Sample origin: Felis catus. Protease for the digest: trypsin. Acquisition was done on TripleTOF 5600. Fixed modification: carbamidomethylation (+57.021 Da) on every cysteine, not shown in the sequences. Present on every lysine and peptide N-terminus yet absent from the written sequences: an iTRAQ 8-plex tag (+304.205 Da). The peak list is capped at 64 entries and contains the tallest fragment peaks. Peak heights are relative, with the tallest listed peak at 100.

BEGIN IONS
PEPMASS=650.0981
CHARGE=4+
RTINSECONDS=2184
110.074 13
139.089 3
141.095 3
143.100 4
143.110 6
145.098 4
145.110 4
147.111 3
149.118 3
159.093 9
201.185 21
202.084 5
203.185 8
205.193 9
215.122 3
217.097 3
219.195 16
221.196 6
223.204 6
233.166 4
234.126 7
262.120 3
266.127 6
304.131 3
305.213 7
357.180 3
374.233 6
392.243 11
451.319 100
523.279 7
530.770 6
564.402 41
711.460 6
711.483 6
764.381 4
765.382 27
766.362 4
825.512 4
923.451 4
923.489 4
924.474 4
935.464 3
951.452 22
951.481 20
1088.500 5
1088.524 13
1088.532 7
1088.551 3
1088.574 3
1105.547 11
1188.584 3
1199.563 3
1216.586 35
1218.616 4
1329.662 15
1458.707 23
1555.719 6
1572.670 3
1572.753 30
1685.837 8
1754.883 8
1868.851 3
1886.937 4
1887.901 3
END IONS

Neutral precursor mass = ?
Take the m/z, subtract 1.00728, multiply what remains by 4, and you get 2596.363 Da.

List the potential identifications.
SMQNWHQLENLSNFIK (99%)

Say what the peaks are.
451.32,y1
564.40,y2
1216.59,b7
1572.75,b10
765.38,b4
1458.71,b9
951.45,b5
1329.66,b8
1088.52,b6
110.07,immonium H
392.24,b1
159.09,immonium W
1685.84,b11
523.28,b2
305.21,whole tag
711.46,y3
1555.72,b10-NH3
202.08,SN internal
825.51,y4
1188.58,a7
262.12,NF internal
1199.56,b7-NH3

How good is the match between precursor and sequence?
Taking 650.0993 as the calculated m/z, the error equals -1.9 ppm.

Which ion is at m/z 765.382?
m/z 765.382 is labelled b4, which refers to the first 4 residues (SMQN), charge 1+.

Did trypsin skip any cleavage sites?
The peptide contains none.